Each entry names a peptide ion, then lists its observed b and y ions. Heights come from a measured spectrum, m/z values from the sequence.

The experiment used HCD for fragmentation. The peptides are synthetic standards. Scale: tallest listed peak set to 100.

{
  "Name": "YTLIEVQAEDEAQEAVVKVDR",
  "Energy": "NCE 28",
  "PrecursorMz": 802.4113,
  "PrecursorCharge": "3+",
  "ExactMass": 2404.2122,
  "mz_values": [175.119, 265.118, 290.146, 378.202, 389.214, 393.745, 458.267, 491.286, 517.309, 522.296, 557.814, 616.378, 620.329, 622.336, 679.849, 715.446, 719.397, 744.370, 779.889, 786.483, 843.918, 893.453, 915.526, 957.974, 1014.516, 1043.584, 1058.544, 1071.058, 1114.621, 1121.582, 1243.664, 1358.691, 1487.734, 1558.771, 1686.829],
  "intensity_values": [17, 32, 10, 23, 15, 2, 3, 12, 25, 3, 6, 21, 9, 9, 13, 11, 5, 21, 58, 16, 59, 75, 19, 100, 54, 15, 2, 34, 15, 7, 10, 11, 8, 10, 3],
  "ion": ["y1", "b2", "y2", "b3", "y3", "y7++", "y8++", "b4", "y4", "y9++", "y10++", "y5", "b5", "y11++", "y12++", "y6", "b6", "y13++", "y14++", "y7", "y15++", "y16++", "y8", "y17++", "y18++", "y9", "b19++", "y19++", "y10", "y20++", "y11", "y12", "y13", "y14", "y15"]
}

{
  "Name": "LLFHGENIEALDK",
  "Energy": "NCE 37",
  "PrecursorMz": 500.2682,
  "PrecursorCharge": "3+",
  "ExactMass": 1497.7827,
  "mz_values": [147.113, 227.175, 262.140, 375.224, 406.208, 446.261, 511.303, 563.280, 568.324, 575.304, 636.815, 688.388, 697.367, 802.430, 811.410, 924.494, 931.473, 988.495, 1125.553],
  "intensity_values": [50, 12, 100, 34, 2, 58, 9, 29, 6, 42, 3, 5, 15, 3, 46, 5, 3, 20, 3],
  "ion": ["y1", "b2", "y2", "y3", "b7++", "y4", "b4", "y10++", "b5", "y5", "y11++", "y6", "b6", "y7", "b7", "b8", "y8", "y9", "y10"]
}

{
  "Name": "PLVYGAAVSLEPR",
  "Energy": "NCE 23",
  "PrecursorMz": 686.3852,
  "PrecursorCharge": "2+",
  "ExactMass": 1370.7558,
  "mz_values": [175.119, 211.144, 272.172, 310.213, 401.214, 473.276, 514.298, 530.297, 531.783, 581.317, 601.334, 637.859, 672.372, 700.399, 771.440, 842.473, 858.472, 899.495, 971.556, 1062.558, 1100.599, 1161.626, 1274.710],
  "intensity_values": [1, 100, 33, 83, 11, 23, 7, 8, 3, 6, 48, 2, 18, 24, 37, 15, 3, 51, 2, 62, 6, 34, 4],
  "ion": ["y1", "b2", "y2", "b3", "y3", "b4", "y4", "b5", "y10++", "y11++", "b6", "y12++", "b7", "y6", "b8", "y8", "b9", "y9", "b10", "y10", "b11", "y11", "y12"]
}

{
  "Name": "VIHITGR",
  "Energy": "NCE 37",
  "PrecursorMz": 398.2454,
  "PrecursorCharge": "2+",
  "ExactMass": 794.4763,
  "mz_values": [175.119, 232.140, 292.169, 333.188, 348.711, 350.219, 446.272, 583.331, 696.415],
  "intensity_values": [27, 7, 74, 67, 2, 13, 100, 47, 5],
  "ion": ["y1", "y2", "y5++", "y3", "y6++", "b3", "y4", "y5", "y6"]
}

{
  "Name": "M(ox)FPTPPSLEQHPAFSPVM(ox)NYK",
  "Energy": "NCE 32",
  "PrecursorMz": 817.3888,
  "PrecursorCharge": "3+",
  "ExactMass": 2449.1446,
  "mz_values": [147.113, 295.111, 310.176, 384.191, 392.164, 424.219, 493.212, 571.254, 585.287, 767.376, 854.408, 882.425, 930.951, 979.477, 1001.476, 1030.001, 1072.513, 1078.528, 1152.527, 1169.566, 1306.625],
  "intensity_values": [7, 39, 7, 2, 7, 9, 6, 9, 13, 20, 13, 6, 22, 100, 11, 7, 6, 15, 2, 37, 6],
  "ion": ["y1", "b2", "y2", "y6++", "b3", "y3", "b4", "y4", "y10++", "y6", "y7", "y15++", "y16++", "y17++", "y8", "y18++", "y9", "y19++", "b20++", "y10", "y11"]
}

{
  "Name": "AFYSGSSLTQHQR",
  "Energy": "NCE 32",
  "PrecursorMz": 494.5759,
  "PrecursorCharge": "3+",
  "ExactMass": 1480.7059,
  "mz_values": [175.119, 219.113, 220.622, 303.178, 335.175, 382.176, 391.717, 435.233, 440.236, 478.749, 507.260, 550.776, 568.295, 632.307, 669.343, 705.842, 782.427, 869.459, 956.491, 1013.512, 1100.544],
  "intensity_values": [20, 47, 2, 36, 9, 3, 10, 21, 47, 25, 51, 96, 42, 50, 100, 2, 34, 36, 15, 36, 26],
  "ion": ["y1", "b2", "y3++", "y2", "y5++", "b3", "y6++", "y7++", "y3", "y8++", "y9++", "y10++", "y4", "y11++", "y5", "y12++", "y6", "y7", "y8", "y9", "y10"]
}

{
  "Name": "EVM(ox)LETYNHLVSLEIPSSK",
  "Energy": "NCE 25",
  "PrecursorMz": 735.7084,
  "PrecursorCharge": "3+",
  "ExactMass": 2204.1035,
  "mz_values": [147.113, 229.118, 234.145, 376.154, 418.230, 489.238, 531.314, 605.346, 660.356, 662.367, 673.326, 743.899, 773.440, 794.422, 858.944, 860.472, 915.486, 959.541, 989.004, 1072.625],
  "intensity_values": [1, 8, 2, 10, 35, 2, 10, 4, 20, 11, 2, 25, 6, 91, 83, 46, 100, 21, 56, 4],
  "ion": ["y1", "b2", "y2", "b3", "y4", "b4", "y5", "y11++", "y6", "y12++", "b11++", "y13++", "y7", "y14++", "y15++", "y8", "y16++", "y9", "y17++", "y10"]
}

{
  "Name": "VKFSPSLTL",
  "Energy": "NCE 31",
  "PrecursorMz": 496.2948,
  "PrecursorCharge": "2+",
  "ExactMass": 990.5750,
  "mz_values": [132.102, 228.171, 233.150, 280.166, 462.271, 530.318, 646.356, 759.440, 860.488],
  "intensity_values": [62, 13, 100, 18, 16, 23, 30, 43, 14],
  "ion": ["y1", "b2", "y2", "b5++", "b4", "y5", "b6", "b7", "b8"]
}

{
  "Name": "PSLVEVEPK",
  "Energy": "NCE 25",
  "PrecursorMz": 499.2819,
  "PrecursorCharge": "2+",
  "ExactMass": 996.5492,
  "mz_values": [147.113, 185.092, 244.166, 298.176, 373.208, 397.245, 407.239, 472.277, 526.287, 601.319, 625.356, 700.388, 754.398, 813.472, 900.504],
  "intensity_values": [3, 49, 78, 31, 10, 18, 3, 18, 14, 47, 9, 67, 25, 79, 100],
  "ion": ["y1", "b2", "y2", "b3", "y3", "b4", "y7++", "y4", "b5", "y5", "b6", "y6", "b7", "y7", "y8"]
}

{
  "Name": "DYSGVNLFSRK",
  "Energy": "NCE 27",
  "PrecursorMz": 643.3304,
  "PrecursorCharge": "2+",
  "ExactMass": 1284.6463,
  "mz_values": [147.113, 279.098, 303.214, 366.130, 382.724, 390.246, 423.151, 432.259, 460.769, 504.285, 522.219, 537.314, 585.817, 636.262, 650.398, 749.346, 764.441, 863.510, 896.415, 920.531, 1007.563, 1139.548],
  "intensity_values": [5, 42, 4, 14, 4, 17, 17, 4, 26, 100, 14, 35, 75, 3, 22, 8, 73, 12, 1, 32, 50, 3],
  "ion": ["y1", "b2", "y2", "b3", "y6++", "y3", "b4", "y7++", "y8++", "y9++", "b5", "y4", "y10++", "b6", "y5", "b7", "y6", "y7", "b8", "y8", "y9", "b10"]
}

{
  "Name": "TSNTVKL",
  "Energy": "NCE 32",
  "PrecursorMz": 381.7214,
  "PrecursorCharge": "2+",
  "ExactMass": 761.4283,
  "mz_values": [132.102, 189.087, 260.197, 303.130, 359.265, 404.178, 460.313, 574.356, 661.388],
  "intensity_values": [25, 39, 100, 31, 18, 9, 16, 29, 36],
  "ion": ["y1", "b2", "y2", "b3", "y3", "b4", "y4", "y5", "y6"]
}

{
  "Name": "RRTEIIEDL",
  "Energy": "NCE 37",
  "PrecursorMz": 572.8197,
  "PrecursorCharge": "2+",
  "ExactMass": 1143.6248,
  "mz_values": [132.102, 247.129, 272.154, 328.696, 376.171, 385.238, 449.759, 507.272, 543.300, 656.384, 769.468, 898.510, 1013.537],
  "intensity_values": [16, 14, 59, 21, 3, 21, 48, 100, 3, 7, 3, 4, 3],
  "ion": ["y1", "y2", "b4++", "b5++", "y3", "b6++", "b7++", "b8++", "b4", "b5", "b6", "b7", "b8"]
}

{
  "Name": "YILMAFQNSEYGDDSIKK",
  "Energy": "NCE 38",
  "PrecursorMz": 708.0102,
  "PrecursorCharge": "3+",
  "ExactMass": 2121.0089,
  "mz_values": [147.113, 275.208, 277.155, 388.292, 390.239, 463.235, 475.324, 521.279, 590.351, 705.378, 762.399, 765.857, 925.463, 1054.505, 1141.537, 1255.580, 1383.639],
  "intensity_values": [28, 45, 100, 4, 24, 10, 35, 3, 35, 14, 53, 4, 55, 21, 36, 40, 5],
  "ion": ["y1", "y2", "b2", "y3", "b3", "y8++", "y4", "b4", "y5", "y6", "y7", "y13++", "y8", "y9", "y10", "y11", "y12"]
}

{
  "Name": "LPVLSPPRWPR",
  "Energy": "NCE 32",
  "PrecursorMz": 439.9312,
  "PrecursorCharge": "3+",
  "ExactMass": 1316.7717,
  "mz_values": [175.119, 211.144, 272.172, 310.213, 404.732, 448.248, 458.251, 504.791, 554.325, 602.851, 711.405, 808.458, 895.490, 1008.574],
  "intensity_values": [6, 4, 2, 3, 15, 22, 2, 100, 96, 46, 1, 4, 3, 2],
  "ion": ["y1", "b2", "y2", "b3", "y6++", "y7++", "y3", "y8++", "y9++", "y10++", "y5", "y6", "y7", "y8"]
}